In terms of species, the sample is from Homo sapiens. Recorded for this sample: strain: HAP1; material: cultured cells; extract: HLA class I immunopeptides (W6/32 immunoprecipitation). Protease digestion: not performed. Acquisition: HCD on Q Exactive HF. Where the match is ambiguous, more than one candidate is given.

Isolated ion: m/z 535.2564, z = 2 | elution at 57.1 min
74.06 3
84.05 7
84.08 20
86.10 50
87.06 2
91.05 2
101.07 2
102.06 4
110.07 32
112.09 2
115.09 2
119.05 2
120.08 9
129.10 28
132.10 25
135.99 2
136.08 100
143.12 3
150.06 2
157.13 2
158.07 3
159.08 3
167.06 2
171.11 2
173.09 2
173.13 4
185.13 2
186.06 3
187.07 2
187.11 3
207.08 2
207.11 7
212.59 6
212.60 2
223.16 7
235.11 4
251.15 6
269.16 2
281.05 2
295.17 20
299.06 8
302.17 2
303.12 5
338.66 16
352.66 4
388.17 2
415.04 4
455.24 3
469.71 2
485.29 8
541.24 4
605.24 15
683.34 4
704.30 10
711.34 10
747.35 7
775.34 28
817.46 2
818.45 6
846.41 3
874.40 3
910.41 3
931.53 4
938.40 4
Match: REGM(ox)DVAYL (0.95)
PTMs: oxidation on M4
Molecular formula: C45H72N12O16S
Monoisotopic mass: 1068.4910 Da
Matched intensity: 61%
Bonds covered: 4 of 8
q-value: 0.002
Measured neutral mass: 1068.498 Da
Matched peaks:
74.06 3 <unknown>
84.05 7 <immonium E-H2O>
84.08 20 <unknown>
86.10 50 <immonium L/I>
87.06 2 <unknown>
91.05 2 <unknown>
101.07 2 <unknown>
102.06 4 <immonium E>
110.07 32 <unknown>
112.09 2 <immonium R-NH3>
115.09 2 <unknown>
119.05 2 <unknown>
120.08 9 <unknown>
129.10 28 <unknown>
132.10 25 <y_1>
135.99 2 <unknown>
136.08 100 <immonium Y>
143.12 3 <internal VA-CO>
150.06 2 <unknown>
157.13 2 <unknown>
158.07 3 <unknown>
159.08 3 <internal EG-CO>
167.06 2 <unknown>
171.11 2 <internal VA>
173.09 2 <unknown>
173.13 4 <unknown>
185.13 2 <unknown>
186.06 3 <unknown>
187.07 2 <internal EG>
187.11 3 <unknown>
207.08 2 <unknown>
207.11 7 <internal AY-CO>
212.59 6 <unknown>
212.60 2 <unknown>
223.16 7 <unknown>
235.11 4 <internal AY>
251.15 6 <unknown>
269.16 2 <unknown>
281.05 2 <unknown>
295.17 20 <y_2>
299.06 8 <unknown>
302.17 2 <unknown>
303.12 5 <b_5^2+>
338.66 16 <unknown>
352.66 4 <b_6^2+>
388.17 2 <b_7^2+>
415.04 4 <unknown>
455.24 3 <unknown>
469.71 2 <b_8^2+>
485.29 8 <unknown>
541.24 4 <b_5-CH4SO>
605.24 15 <b_5>
683.34 4 <unknown>
704.30 10 <b_6>
711.34 10 <b_7-CH4SO>
747.35 7 <a_7>
775.34 28 <b_7>
817.46 2 <unknown>
818.45 6 <unknown>
846.41 3 <unknown>
874.40 3 <b_8-CH4SO>
910.41 3 <a_8>
931.53 4 <unknown>
938.40 4 <b_8>